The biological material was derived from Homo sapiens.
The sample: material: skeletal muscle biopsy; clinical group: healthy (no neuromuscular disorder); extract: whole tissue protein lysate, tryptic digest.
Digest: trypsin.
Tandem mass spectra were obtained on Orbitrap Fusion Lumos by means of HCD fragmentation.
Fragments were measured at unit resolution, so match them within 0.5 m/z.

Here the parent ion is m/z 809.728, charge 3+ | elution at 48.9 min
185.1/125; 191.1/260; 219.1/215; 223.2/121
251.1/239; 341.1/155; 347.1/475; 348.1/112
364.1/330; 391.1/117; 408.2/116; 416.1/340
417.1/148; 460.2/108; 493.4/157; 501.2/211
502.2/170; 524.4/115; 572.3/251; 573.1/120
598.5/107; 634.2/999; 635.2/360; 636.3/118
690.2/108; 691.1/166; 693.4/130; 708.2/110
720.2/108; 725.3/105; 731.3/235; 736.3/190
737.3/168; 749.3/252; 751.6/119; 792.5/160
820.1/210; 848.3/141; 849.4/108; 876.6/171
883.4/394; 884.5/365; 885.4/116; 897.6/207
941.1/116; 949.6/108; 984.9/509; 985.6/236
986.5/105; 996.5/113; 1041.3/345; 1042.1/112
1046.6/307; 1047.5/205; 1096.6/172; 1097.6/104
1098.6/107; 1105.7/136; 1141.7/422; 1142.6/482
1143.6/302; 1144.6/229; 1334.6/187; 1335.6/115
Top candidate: FAQLSELHC[Carbamidomethyl]DKLHVDPENFK [very strong]
Calculated monoisotopic mass: 2426.1689 Da; Share of listed intensity explained: 36%; Precursor neutral mass: 2426.162 Da
Fragment annotation:
191.1,a2
219.1,b2
347.1,b3
408.2,y3
460.2,b4
493.4,y8 2+
634.2,y5
635.2,y5 isotope
749.3,y6
751.6,y12 2+
820.1,y13 2+
848.3,y7
876.6,y14 2+
897.6,b15 2+
941.1,y15 2+
984.9,y16 2+
1041.3,y17 2+
1098.6,y9